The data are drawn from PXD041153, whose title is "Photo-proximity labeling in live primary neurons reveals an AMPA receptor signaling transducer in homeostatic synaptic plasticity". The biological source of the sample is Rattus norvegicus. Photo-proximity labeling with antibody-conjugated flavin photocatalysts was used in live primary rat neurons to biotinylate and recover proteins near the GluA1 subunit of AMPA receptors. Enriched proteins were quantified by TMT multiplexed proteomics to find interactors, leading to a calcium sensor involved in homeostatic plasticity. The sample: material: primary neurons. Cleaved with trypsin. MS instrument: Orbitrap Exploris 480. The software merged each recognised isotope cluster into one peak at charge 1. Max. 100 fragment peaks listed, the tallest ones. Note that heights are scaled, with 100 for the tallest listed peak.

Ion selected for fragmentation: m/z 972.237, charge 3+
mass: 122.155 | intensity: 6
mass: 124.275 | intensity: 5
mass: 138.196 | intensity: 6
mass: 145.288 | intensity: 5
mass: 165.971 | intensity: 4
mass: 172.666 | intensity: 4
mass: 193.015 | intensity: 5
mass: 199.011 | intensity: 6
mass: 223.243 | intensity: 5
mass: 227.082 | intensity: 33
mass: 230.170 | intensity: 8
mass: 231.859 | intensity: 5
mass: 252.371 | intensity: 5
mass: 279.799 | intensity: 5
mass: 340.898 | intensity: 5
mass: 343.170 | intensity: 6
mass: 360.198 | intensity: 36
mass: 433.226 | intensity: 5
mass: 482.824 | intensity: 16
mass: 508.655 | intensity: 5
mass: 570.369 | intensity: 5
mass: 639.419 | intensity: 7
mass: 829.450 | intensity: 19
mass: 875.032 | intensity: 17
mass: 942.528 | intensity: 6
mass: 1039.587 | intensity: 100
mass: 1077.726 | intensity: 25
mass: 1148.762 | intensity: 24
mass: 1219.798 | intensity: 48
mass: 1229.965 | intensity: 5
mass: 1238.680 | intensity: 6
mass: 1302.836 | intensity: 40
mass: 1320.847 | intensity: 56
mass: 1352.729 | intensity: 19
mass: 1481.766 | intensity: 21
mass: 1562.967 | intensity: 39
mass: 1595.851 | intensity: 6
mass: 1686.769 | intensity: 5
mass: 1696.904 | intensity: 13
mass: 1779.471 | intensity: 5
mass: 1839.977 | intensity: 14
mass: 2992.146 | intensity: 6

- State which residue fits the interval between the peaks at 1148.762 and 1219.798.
  A gap of 71.036 fits alanine (A), residue mass 71.037.

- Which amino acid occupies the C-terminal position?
  Arginine [R].

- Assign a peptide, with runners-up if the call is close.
  [TMTpro]-NK[TMTpro]IIAATIENAQPILQIDNAR
Probability correct: 99%
Other candidates: n/a

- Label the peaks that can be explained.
  y9 (1039.587), b7 (1320.847), b6 (1219.798), b7-H2O (1302.836), b9 (1562.967), y3 (360.198), b4 (1077.726), b5 (1148.762), y13 (1481.766), y12 (1352.729), y7 (829.450), b3^2 (482.824), y11 (1238.680), y8 (942.528), y3-NH3 (343.170)

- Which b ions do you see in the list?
  b3, b4, b5, b6, b7 and b9.